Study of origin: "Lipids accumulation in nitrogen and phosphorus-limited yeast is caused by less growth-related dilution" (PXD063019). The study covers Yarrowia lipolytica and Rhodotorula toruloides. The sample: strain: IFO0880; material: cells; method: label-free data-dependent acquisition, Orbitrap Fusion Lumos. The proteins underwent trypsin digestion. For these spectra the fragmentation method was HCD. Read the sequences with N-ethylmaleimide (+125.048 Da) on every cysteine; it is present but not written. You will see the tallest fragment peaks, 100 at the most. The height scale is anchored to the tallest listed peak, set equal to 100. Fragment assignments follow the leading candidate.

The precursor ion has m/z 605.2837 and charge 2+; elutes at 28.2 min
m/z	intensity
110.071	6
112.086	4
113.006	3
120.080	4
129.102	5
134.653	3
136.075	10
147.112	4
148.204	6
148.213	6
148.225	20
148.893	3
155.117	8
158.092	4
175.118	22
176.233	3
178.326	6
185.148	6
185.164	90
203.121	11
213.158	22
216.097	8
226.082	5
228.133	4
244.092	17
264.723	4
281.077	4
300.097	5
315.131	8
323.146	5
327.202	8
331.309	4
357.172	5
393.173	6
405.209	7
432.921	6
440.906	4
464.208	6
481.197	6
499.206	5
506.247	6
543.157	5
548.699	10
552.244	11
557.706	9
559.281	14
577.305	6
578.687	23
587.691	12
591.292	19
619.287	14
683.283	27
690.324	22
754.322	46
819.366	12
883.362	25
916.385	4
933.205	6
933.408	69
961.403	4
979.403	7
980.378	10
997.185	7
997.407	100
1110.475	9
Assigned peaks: 175.118: y1, 405.209: y3, 552.244: y4, 683.283: y5, 754.322: y6, 883.362: y7, 997.407: y8, 499.206: y8 2+, 213.158: b2, 327.202: b3, 158.092: y1-NH3, 619.287: y5-CH4SO, 690.324: y6-CH4SO, 819.366: y7-CH4SO, 933.408: y8-CH4SO, 979.403: y8-H2O, 980.378: y8-NH3, 185.164: a2, 216.097: int. NE-CO, 226.082: int. NE-H2O, 228.133: int. IN, 244.092: int. NE, 315.131: int. NEA, 112.086: imm. R-NH3
Putative peptide: VINEAMM(ox)TER, probability 0.95
Chemical formula: C48H84N14O18S2; Precursor error: -0.1 ppm; Cleavages seen: 7 of 9; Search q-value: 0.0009; Residues the ladder does not order: V1-I2, T8-E9